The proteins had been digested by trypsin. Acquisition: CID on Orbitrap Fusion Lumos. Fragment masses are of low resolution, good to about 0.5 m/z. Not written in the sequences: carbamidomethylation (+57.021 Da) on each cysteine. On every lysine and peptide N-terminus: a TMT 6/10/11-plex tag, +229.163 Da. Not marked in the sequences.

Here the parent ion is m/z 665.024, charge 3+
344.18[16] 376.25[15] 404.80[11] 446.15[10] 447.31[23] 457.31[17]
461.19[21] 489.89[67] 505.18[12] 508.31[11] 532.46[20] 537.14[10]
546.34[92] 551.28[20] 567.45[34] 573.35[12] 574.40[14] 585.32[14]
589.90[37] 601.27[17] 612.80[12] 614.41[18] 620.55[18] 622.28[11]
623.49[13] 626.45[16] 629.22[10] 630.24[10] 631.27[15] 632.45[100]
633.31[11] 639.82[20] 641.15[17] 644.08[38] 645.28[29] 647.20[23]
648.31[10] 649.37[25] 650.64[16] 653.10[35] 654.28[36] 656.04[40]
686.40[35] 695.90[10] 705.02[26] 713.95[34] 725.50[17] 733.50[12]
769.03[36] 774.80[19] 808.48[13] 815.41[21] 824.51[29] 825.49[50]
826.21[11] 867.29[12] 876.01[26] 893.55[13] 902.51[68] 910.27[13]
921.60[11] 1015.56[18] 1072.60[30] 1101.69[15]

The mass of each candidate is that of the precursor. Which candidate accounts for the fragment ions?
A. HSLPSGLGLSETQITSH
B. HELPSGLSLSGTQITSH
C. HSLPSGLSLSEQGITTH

A fits best. The number of matched b and y ions is 26 for A, 11 for B and 13 for C.

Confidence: 99%
Peak identities:
| m/z | ion |
|---|---|
| 344.18 | y3 |
| 457.31 | y4 |
| 585.32 | y5 |
| 686.40 | y6 |
| 815.41 | y7 |
| 902.51 | y8 |
| 1015.56 | y9 |
| 508.31 | y9²⁺ |
| 1072.60 | y10 |
| 713.95 | y14²⁺ |
| 567.45 | b3 |
| 376.25 | b5²⁺ |
| 808.48 | b6 |
| 404.80 | b6²⁺ |
| 921.60 | b7 |
| 489.89 | b8²⁺ |
| 546.34 | b9²⁺ |
| 589.90 | b10²⁺ |
| 654.28 | b11²⁺ |
| 769.03 | b13²⁺ |
| 825.49 | b14²⁺ |
| 876.01 | b15²⁺ |
| 733.50 | b5-H2O |
| 705.02 | b12²⁺ or y14-H2O²⁺ |